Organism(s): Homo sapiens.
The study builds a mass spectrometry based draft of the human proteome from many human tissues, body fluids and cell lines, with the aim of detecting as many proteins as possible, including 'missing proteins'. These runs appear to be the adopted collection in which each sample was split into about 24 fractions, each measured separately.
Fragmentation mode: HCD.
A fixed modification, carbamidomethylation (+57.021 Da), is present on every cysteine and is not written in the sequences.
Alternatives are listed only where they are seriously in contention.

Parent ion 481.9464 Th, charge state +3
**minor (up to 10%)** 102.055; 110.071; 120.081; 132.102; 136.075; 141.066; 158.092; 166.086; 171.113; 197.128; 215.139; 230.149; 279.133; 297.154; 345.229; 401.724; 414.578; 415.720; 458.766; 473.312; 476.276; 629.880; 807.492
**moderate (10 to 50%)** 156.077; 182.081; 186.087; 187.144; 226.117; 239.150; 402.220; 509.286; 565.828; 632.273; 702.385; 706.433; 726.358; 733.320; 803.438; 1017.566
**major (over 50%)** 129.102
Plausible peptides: {"ANKITITNDKGRL": "99%"}
Chemical formula: C61H110N20O20
Calculated monoisotopic mass: 1442.8205 Da
Precursor error: -2.2 ppm
Bond coverage: 9 of 12
Observed mass: 1442.817 Da
Assigned peaks:
m/z 132.102: y1
m/z 158.092: a2
m/z 186.087: b2
m/z 297.154: b3-NH3
m/z 345.229: y3
m/z 402.220: y7²⁺
m/z 458.766: y8²⁺
m/z 473.312: y4
m/z 476.276: precursor-NH3³⁺
m/z 509.286: y9²⁺
m/z 565.828: y10²⁺
m/z 629.880: y11²⁺
m/z 702.385: y6
m/z 803.438: y7
m/z 1017.566: y9